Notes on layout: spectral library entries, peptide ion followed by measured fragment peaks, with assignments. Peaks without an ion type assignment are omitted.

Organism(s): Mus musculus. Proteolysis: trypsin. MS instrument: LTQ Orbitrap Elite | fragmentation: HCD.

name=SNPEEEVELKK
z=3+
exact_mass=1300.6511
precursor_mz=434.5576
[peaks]
129.1017 = 16.1 <y1-H2O>
130.0859 = 4.6 <y1-NH3>
147.1124 = 10.3 <y1>
174.0869 = 6.9 <a2>
185.0549 = 13.7 <b2-NH3>
199.1073 = 12.3 <internal PE-CO>
202.0819 = 28.8 <b2>
227.1018 = 12.1 <internal PE>
367.5325 = 21.3 <y9^3+>
388.2906 = 6.1 <y3>
485.1859 = 6.5 <internal PEEE>
493.2653 = 4.3 <y8-H2O^2+>
502.2721 = 8.1 <y8^2+>
517.3356 = 6.7 <y4>
541.7890 = 9.0 <y9-H2O^2+>
542.2806 = 4.9 <y9-NH3^2+>
550.7955 = 100.0 <y9^2+>
616.4075 = 4.2 <y5>
713.3034 = 4.3 <internal PEEEVE>
874.4875 = 14.2 <y7>
1003.5247 = 8.2 <y8>
Probability: 0.99